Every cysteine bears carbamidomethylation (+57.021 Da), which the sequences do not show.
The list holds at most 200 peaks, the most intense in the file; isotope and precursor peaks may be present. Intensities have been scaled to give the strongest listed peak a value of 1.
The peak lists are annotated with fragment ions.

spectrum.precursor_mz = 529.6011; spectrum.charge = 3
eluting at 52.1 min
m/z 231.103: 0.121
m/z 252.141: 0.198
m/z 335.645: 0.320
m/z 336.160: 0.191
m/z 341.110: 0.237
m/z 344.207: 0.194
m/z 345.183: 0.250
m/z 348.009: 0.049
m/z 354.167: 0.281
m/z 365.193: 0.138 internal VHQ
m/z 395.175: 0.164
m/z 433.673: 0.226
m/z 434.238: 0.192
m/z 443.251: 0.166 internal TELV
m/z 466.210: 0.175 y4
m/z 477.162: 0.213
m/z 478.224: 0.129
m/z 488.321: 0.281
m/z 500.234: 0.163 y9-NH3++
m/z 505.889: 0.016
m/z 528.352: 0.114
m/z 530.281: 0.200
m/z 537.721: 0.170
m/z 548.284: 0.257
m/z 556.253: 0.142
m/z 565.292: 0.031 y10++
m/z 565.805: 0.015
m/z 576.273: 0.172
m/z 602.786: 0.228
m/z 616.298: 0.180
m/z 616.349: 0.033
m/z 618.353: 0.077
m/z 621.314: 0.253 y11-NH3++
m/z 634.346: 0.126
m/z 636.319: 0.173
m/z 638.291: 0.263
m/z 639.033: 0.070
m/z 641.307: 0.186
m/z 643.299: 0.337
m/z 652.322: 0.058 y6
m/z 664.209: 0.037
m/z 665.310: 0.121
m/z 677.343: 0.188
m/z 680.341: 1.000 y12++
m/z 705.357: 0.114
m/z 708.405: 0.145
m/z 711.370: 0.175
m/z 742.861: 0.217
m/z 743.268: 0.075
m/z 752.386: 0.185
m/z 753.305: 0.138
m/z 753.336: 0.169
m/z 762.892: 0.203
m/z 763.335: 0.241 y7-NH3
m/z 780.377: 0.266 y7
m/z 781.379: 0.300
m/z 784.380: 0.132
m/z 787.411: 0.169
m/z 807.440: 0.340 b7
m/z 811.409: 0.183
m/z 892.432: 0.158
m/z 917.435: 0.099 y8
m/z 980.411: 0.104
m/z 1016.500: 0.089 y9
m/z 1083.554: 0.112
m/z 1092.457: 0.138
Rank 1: NLTELVHQVSMGMK (0.75) / NITELVHQVSMGMK (0.25)
The sequence fits with Ile and with Leu.

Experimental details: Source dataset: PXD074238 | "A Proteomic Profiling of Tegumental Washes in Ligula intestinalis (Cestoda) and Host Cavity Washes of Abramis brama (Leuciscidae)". Conditions of this sample: extract: PBS wash with protease inhibitors. Proteolysis was carried out with trypsin. MS instrument: timsTOF Pro.